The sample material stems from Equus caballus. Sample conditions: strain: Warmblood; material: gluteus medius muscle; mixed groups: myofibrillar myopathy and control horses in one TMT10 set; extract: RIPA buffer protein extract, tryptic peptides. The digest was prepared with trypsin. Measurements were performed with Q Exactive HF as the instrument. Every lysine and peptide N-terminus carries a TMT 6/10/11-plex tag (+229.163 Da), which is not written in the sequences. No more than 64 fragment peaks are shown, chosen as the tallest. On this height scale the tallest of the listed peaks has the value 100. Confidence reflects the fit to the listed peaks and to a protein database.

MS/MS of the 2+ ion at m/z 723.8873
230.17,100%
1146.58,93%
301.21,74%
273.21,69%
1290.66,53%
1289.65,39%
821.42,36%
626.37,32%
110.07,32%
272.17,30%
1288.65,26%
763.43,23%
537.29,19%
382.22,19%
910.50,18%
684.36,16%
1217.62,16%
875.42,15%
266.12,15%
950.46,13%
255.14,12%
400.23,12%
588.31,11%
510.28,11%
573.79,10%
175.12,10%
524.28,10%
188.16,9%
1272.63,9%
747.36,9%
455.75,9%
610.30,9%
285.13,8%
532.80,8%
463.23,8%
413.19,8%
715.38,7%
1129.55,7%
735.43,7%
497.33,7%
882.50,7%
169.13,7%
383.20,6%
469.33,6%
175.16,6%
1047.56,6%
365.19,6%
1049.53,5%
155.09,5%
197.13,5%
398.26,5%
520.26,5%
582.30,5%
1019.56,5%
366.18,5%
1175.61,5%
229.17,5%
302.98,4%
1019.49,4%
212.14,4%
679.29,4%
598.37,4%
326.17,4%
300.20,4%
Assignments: 175.12 y1 +R, 272.17 y2 +P, 400.23 y3 +Q, 537.29 y4 +H, 684.36 y5 +F, 821.42 y6 +H, 950.46 y7 +E, 1049.53 y8 +V, 1146.58 y9 +P, 573.79 y9²⁺, 301.21 b1 +A, 398.26 b2 +P, 497.33 b3 +V, 626.37 b4 +E, 763.43 b5 +H, 382.22 b5²⁺, 910.50 b6 +F, 455.75 b6²⁺, 1047.56 b7 +H, 524.28 b7²⁺, 1175.61 b8 +Q, 588.31 b8²⁺, 255.14 y2-NH3, 383.20 y3-NH3, 520.26 y4-NH3, 1129.55 y9-NH3, 273.21 a1, 469.33 a3, 598.37 a4, 735.43 a5, 882.50 a6, 1019.56 a7, 715.38 p-NH3²⁺, 169.13 PV-CO internal, 197.13 PV internal, 266.12 HQ internal, 285.13 HF internal, 326.17 PVE internal, 366.18 VEH internal, 413.19 FHQ internal, 463.23 PVEH internal, 610.30 PVEHF internal, 747.36 PVEHFH internal, 110.07 Imm-H, 230.17 tag ion
Likeliest peptide: APVEHFHQPR
Confidence: 0.99
PTMs: only the fixed ones
Theoretical neutral mass: 1445.7731 Da
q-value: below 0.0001
Protein match: Alpha-2-macroglobulin (A2M, F6RI47)
Measured neutral mass: 1445.760 Da
Order not fixed by the main ion series: none